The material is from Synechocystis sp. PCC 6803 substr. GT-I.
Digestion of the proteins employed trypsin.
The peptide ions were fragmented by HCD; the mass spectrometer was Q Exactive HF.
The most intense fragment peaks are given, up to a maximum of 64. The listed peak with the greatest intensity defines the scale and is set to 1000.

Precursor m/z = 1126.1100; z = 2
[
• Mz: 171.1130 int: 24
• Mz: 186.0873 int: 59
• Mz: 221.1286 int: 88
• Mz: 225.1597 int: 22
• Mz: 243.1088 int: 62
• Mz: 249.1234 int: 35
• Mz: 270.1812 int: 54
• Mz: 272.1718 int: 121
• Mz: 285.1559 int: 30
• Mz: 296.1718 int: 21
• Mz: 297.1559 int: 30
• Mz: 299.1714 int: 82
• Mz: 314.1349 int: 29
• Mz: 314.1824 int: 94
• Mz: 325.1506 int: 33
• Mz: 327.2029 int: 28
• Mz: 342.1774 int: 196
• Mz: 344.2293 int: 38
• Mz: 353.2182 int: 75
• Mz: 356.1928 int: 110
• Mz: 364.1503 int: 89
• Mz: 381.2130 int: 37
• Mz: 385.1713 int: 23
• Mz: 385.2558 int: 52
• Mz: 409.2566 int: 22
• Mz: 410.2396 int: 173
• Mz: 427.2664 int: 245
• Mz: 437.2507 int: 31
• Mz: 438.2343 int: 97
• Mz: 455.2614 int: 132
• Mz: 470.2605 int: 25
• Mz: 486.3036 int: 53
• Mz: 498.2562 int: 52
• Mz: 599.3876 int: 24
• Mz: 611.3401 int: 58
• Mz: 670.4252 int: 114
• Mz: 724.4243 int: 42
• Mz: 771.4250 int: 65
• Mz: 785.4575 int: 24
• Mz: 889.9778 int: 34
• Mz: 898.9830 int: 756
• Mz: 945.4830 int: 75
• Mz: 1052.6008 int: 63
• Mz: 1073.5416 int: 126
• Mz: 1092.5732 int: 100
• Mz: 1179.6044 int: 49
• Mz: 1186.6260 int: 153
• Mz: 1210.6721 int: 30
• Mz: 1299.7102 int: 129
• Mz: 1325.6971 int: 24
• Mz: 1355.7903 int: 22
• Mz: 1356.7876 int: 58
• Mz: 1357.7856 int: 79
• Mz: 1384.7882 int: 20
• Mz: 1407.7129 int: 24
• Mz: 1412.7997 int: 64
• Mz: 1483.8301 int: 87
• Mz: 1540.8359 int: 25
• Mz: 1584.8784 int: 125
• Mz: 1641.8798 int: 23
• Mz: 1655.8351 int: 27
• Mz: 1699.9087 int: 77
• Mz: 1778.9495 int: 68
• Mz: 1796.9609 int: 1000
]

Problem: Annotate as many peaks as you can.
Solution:
| m/z | ion |
|---|---|
| 171.1130 | b2 |
| 186.0873 | int(GQ) |
| 243.1088 | int(GQG) |
| 272.1718 | y2 |
| 285.1559 | int(QGV) |
| 299.1714 | b3 |
| 314.1349 | int(PN[Deamidated]T) |
| 342.1774 | int(GQGV) |
| 356.1928 | b4 |
| 385.1713 | int(PN[Deamidated]TA) |
| 385.2558 | y3 |
| 427.2664 | a5 |
| 437.2507 | b5-H2O |
| 438.2343 | b5-NH3 |
| 455.2614 | b5 |
| 486.3036 | y4 |
| 498.2562 | int(PN[Deamidated]TAL) |
| 599.3876 | y5 |
| 611.3401 | int(PN[Deamidated]TALL) |
| 670.4252 | y6 |
| 785.4575 | y7 |
| 889.9778 | y16-H2O++ |
| 898.9830 | y16++ |
| 945.4830 | y8 |
| 1073.5416 | y9 |
| 1186.6260 | y10 |
| 1299.7102 | y11 |
| 1412.7997 | y12 |
| 1483.8301 | y13 |
| 1584.8784 | y14 |
| 1699.9087 | y15 |
| 1778.9495 | y16-H2O |
| 1796.9609 | y16 |

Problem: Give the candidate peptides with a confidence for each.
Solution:
  IGQGVPN[Deamidated]TALLLQC[Carbamidomethyl]DALTLPR (near certain)

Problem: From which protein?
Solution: Slr1506 protein (slr1506, P73946), residues 413 to 433.

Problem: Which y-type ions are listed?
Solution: y2, y3, y4, y5, y6, y7, y8, y9, y10, y11, y12, y13, y14, y15 and y16.

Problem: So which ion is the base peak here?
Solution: Peak at m/z 1796.9609, assigned y16: the last 16 residues (PNTALLLQCDALTLPR), charge 1+.